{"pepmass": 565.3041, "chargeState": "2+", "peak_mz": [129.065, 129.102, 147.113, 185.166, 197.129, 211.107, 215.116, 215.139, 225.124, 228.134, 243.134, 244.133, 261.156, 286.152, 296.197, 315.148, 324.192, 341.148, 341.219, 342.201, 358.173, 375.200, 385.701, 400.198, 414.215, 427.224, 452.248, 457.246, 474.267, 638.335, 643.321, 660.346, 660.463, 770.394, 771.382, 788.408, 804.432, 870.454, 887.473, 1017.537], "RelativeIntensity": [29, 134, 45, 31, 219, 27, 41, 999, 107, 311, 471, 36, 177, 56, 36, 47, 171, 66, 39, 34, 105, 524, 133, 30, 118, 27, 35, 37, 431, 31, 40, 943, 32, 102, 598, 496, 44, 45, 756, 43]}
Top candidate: EIVQWVNNK (0.99)
PTMs: none; Formula: C51H80N14O15; Monoisotopic mass: 1128.5928 Da; Error: +0.8 ppm; Matched intensity: 88%; Precursor neutral mass: 1128.594 Da; Stretches of unproven order: E1-I2
Peak labels: y_1 at 147.113, y_2 at 261.156, y_3 at 375.200, y_4 at 474.267, y_5 at 660.346, y_6 at 788.408, y_7 at 887.473, b_2 at 243.134, b_3 at 342.201, y_1-H2O at 129.102, y_2-NH3 at 244.133, y_3-NH3 at 358.173, y_5-NH3 at 643.321, y_6-NH3 at 771.382, y_7-NH3 at 870.454, b_2-H2O at 225.124, b_3-H2O at 324.192, b_4-H2O at 452.248, b_5-H2O at 638.335, a_2 at 215.139, int(VQ) at 228.134, int(QW) at 315.148, int(IVQ) at 341.219, int(WVN) at 400.198, int(VQW) at 414.215

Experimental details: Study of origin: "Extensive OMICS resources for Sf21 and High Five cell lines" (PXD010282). The study's record names Spodoptera frugiperda and Trichoplusia ni. Conditions of this sample: strain: High Five; material: cells; extract: tryptic peptides, high pH reversed-phase prefractionated; method: MaxQuant Andromeda peak list, HCD FTMS. Proteins were proteolysed with trypsin. Multiply charged fragments may be listed at their singly charged m/z, since the data were charge-deconvoluted.